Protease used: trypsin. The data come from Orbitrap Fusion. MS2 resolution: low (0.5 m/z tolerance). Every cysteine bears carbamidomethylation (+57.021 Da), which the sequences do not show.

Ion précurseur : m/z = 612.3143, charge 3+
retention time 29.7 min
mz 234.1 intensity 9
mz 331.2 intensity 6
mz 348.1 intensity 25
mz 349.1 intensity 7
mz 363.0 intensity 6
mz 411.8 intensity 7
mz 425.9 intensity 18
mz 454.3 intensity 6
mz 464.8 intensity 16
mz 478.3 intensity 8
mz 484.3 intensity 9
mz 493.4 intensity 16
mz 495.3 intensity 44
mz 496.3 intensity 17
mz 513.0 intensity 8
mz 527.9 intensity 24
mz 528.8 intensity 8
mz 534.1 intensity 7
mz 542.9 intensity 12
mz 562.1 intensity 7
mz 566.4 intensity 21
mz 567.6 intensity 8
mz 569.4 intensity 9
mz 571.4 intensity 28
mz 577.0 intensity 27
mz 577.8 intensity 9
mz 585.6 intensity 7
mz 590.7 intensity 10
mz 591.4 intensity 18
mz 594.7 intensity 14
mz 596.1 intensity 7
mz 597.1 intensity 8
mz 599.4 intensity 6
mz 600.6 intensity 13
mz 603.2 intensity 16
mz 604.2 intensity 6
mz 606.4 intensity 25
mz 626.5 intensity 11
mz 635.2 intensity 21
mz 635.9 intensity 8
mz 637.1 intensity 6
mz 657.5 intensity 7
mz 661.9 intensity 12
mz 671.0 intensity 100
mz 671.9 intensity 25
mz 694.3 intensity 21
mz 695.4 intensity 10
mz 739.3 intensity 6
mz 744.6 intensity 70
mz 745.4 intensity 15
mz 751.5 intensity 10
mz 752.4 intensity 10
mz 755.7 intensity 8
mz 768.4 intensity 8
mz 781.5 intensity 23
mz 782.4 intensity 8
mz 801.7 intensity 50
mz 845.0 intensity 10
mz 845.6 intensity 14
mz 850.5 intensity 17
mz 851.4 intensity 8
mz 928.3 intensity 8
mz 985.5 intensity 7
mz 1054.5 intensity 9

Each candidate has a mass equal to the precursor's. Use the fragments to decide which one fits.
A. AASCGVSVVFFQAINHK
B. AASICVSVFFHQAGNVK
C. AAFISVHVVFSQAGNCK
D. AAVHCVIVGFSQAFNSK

The answer is D, AAVHCVIVGFSQAFNSK. The number of matched b and y ions is 2 for A, 1 for B, 2 for C and 24 for D.

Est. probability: 99%
Ions assigned: b13++ (671.0) | b14++ (744.6) | b15++ (801.7) | y4 (495.3) | b11++ (571.4) | precursor-H2O+++ (606.4) | b10++ (527.9) | y7 (781.5) | y6 (694.3) | b12++ (635.2) | y5 (566.4) | b8++ (425.9) | b8 (850.5) | y4 13C (496.3) | y9++ (493.4) | y8++ (464.8) | b13-H2O++ (661.9) | y10++ (542.9) | b12-H2O++ (626.5) | b7 (751.5) | b16++ (845.0) | y6 13C (695.4) | y9-H2O++ (484.3) | y2 (234.1) | b10 (1054.5) | b8 13C (851.4) | y7 13C (782.4) | y8 (928.3) | y5 13C (567.6) | y4-NH3 (478.3) | y9 (985.5) | b9++ (454.3) | y3-NH3 (331.2) | y11++ (599.4)